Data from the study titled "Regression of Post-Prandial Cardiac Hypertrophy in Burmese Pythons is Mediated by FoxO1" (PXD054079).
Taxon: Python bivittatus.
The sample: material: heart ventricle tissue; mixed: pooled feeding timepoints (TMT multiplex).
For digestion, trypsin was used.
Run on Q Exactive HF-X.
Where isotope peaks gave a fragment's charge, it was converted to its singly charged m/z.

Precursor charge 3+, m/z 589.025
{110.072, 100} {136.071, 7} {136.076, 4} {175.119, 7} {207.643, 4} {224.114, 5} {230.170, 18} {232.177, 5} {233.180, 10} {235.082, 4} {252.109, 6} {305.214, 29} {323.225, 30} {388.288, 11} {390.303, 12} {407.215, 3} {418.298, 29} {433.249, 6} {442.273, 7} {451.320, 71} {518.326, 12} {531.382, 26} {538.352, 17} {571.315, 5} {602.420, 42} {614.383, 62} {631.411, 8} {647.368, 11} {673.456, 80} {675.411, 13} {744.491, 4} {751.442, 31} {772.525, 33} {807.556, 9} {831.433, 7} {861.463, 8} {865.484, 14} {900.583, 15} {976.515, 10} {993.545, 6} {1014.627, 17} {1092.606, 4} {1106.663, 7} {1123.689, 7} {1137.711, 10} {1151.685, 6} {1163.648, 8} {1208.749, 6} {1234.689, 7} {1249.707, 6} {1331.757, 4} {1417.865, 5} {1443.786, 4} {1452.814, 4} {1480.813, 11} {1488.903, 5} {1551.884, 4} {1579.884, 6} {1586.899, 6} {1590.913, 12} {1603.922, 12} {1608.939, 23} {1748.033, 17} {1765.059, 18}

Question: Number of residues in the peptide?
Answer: The peptide is 10 residues long.

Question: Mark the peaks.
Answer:
* 451.32 = y1 +K[TMTpro]
* 614.38 = y2 +Y
* 751.44 = y3 +H
* 865.48 = y4 +N
* 433.25 = y4++
* 993.55 = y5 +Q
* 1092.61 = y6 +V
* 1163.65 = y7 +A
* 1234.69 = y8 +A
* 418.30 = b1 +[TMTpro]-I
* 531.38 = b2 +I
* 602.42 = b3 +A
* 673.46 = b4 +A
* 772.53 = b5 +V
* 900.58 = b6 +Q
* 1014.63 = b7 +N
* 1151.69 = b8 +H
* 976.52 = y5-NH3
* 390.30 = a1
* 1123.69 = a8
* 1765.06 = precursor
* 224.11 = int NH-CO
* 252.11 = int NH
* 110.07 = Imm-H
* 136.08 = Imm-Y
* 305.21 = tag ion

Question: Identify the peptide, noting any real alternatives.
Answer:
1. [TMTpro]-IIAAVQNHYK[TMTpro] | 99%

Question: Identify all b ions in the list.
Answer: b1, b2, b3, b4, b5, b6, b7 and b8.

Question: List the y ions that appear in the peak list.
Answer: y1, y2, y3, y4, y5, y6, y7 and y8.

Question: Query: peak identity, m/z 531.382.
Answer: m/z 531.382 corresponds to b2, i.e. the first 2 residues (II), charge 1+.